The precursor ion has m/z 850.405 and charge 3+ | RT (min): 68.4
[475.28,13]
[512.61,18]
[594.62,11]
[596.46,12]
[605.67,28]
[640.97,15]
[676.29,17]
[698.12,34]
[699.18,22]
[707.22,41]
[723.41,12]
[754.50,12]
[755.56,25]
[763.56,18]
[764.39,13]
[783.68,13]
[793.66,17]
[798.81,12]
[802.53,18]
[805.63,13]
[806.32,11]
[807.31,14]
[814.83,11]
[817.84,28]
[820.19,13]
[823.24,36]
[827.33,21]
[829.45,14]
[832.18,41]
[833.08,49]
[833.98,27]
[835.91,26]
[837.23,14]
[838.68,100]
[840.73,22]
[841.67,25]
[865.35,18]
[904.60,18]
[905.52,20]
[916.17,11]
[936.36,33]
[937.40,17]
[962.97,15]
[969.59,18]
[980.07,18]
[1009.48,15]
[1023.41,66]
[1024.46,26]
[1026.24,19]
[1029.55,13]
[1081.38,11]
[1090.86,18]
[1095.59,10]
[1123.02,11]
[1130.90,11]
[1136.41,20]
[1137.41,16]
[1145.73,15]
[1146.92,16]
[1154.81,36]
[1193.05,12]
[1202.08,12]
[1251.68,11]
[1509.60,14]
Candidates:
1. QLQELEDKQN(deam)ADISAM(ox)QDTINK (confidence 65%)
2. QLQELEDKQ(deam)NADISAM(ox)QDTINK (confidence 30%)
Source protein: Neurofilament light polypeptide (Nefl, P08551); Protein positions: 333-354
What each peak is (first sequence): [(475.28, "y4"), (707.22, "b12++"), (783.68, "y14++"), (807.31, "b14++"), (865.35, "y7"), (936.36, "y8"), (937.40, "y8 iso1"), (969.59, "y17++"), (1023.41, "y9"), (1024.46, "y9 iso1"), (1026.24, "y18++"), (1090.86, "y19++"), (1136.41, "y10"), (1137.41, "y10 iso1"), (1154.81, "y20++"), (1193.05, "b21-H2O++"), (1202.08, "b21++ or y21-H2O++"), (1251.68, "y11")]

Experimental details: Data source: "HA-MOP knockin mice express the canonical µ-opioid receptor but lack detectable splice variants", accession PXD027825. Sample from Mus musculus. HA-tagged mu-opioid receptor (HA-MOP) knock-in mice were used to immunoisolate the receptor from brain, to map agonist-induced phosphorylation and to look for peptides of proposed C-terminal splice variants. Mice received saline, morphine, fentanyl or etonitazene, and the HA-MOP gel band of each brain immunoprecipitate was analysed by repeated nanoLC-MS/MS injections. Experimental condition: material: brain HA immunoprecipitate, HA-MOP gel band; genotype: HA-MOP knock-in (HA-tagged Oprm1); treatment: morphine; dose: 30 mg/kg i.p; time: 30 min; extract: anti-HA immunoprecipitation, in-gel tryptic digest. The proteins had been digested by trypsin. Spectra from LTQ Orbitrap Velos, fragmentation method CID. Fragment m/z values are accurate only to about 0.5.